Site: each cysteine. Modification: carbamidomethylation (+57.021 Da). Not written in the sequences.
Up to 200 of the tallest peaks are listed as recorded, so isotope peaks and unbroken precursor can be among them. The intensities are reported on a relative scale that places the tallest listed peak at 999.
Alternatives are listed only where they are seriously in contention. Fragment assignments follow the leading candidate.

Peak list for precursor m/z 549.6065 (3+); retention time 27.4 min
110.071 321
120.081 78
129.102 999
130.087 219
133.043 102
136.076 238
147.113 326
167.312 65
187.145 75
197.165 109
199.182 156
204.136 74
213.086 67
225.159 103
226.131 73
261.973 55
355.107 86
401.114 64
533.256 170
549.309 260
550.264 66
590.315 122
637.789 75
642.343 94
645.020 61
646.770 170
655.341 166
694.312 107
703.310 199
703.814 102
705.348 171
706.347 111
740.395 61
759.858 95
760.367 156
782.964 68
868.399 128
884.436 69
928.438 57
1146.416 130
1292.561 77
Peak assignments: 147.113 -> y_1+, 590.315 -> y_5+, 705.348 -> y_6+, 868.399 -> y_7+, 1292.561 -> y_11+, 646.770 -> y_11++, 703.310 -> y_12++, 759.858 -> y_13++, 642.343 -> b_6+, 694.312 -> b_12++, 129.102 -> y_1-H2O+, 130.087 -> y_1-NH3+, 225.159 -> b_2-NH3+, 110.071 -> immonium H, 136.076 -> immonium Y, 703.814 -> y_12++ 13C, 706.347 -> y_6+ 13C
Peptide call: KLIGDDHYDSENIK, almost certain, 99%
Mods: none
Elemental formula: C71H111N19O26
Calculated monoisotopic mass: 1645.7948 Da
Bond coverage: 9 of 13
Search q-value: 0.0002
Protein match: Spectrin alpha chain, erythrocytic 1 (SPTA1, P02549)
Position in protein: 541-554
Species: Homo sapiens
Specificity: one end was not made by the enzyme
Order not fixed by the main ion series: G4-D6, S10-N12

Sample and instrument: Derived from Homo sapiens. Conditions of this sample: material: hemodialysis membrane eluate; clinical group: end stage renal disease; treatment: hemodialysis; extract: chaotropic buffer elution; time: day 9; method: Orbitrap Exploris 480 with FAIMS. Protease used: trypsin. The data were collected using HCD fragmentation.